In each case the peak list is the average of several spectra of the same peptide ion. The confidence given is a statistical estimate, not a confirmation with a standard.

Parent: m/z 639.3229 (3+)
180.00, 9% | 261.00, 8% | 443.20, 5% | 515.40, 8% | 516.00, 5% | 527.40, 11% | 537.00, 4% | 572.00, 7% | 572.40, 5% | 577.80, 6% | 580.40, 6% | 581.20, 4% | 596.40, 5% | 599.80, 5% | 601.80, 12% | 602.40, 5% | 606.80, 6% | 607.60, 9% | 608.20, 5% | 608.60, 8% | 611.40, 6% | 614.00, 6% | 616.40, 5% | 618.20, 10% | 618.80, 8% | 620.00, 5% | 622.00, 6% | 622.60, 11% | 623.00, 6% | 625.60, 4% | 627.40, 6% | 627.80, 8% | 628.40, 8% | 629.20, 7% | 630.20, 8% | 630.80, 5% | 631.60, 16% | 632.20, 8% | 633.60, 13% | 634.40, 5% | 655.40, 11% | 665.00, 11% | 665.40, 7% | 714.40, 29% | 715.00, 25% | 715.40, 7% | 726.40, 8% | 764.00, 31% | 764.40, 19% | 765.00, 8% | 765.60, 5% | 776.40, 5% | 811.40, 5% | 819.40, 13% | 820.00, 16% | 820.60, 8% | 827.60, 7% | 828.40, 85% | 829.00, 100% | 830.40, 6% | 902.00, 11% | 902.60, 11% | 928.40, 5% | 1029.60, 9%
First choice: IM[+15.9949]EVVDAITTTAQSHQR
Conf.: 0.99
Other contenders: -
Mods: oxidation on M2
Matched intensity: 42%
Assigned peaks: b2 (261.00), y9(2+) (515.40), y4 (527.40), y10(2+) (572.00), y16(3+) (601.80), y11(2+) (607.60), b12-18(2+) (622.60), b12(2+) (631.60), precursor-18(3+) (633.60), y5 (655.40), y12(2+) (665.00), y13(2+) (714.40), y6 (726.40), y14(2+) (764.00), y7 (827.60), y15(2+) (828.40), y16(2+) (902.00), y8 (928.40), y9 (1029.60)

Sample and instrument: Taxonomy: Danio rerio. The experiment used CID for fragmentation. Fragment masses are of low resolution, good to about 0.5 m/z.